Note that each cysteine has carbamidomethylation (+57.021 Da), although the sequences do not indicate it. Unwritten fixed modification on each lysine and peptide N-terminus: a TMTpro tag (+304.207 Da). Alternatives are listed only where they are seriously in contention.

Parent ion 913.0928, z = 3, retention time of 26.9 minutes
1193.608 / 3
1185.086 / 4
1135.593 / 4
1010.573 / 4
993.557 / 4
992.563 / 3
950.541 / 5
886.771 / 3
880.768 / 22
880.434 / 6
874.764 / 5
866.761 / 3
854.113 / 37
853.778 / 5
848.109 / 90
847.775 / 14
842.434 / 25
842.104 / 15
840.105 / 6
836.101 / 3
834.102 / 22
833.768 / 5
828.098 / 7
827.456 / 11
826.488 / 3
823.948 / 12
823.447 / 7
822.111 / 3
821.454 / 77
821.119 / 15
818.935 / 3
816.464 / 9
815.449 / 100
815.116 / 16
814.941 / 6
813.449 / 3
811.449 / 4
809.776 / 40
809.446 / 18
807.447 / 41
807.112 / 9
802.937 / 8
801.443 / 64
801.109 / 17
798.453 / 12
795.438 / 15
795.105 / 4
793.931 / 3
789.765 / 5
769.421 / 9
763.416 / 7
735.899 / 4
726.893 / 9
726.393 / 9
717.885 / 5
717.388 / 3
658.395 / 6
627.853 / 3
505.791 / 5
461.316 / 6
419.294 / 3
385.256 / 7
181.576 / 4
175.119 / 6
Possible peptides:
- RGAS[Phospho]AS[Phospho]PQGRQS[Phospho]PSPSTRPIR: favoured, 65%
- RGASAS[Phospho]PQGRQS[Phospho]PS[Phospho]PSTRPIR: outside chance, 5%
Precursor neutral mass: 2736.257 Da
Annotation under the best match: y_1 at 175.119, y_3 at 385.256, b_1 at 461.316, y_9^2 at 505.791, b_4-98 at 658.395, y_15-98^2 at 823.447, y_15-98^2 isotope at 823.948, y_7 at 826.488, precursor-98^3 at 880.434, y_9-18 at 992.563, y_9 at 1010.573

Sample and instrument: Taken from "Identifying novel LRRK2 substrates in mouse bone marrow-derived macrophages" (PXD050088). Origin (species): Mus musculus. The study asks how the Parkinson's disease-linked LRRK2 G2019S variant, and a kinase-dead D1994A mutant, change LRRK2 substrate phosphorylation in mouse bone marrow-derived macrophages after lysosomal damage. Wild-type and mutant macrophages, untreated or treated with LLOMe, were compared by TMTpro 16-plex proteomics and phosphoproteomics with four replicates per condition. The sample: material: bone marrow-derived macrophages. The digesting enzyme was trypsin. Acquisition: HCD on Orbitrap Eclipse.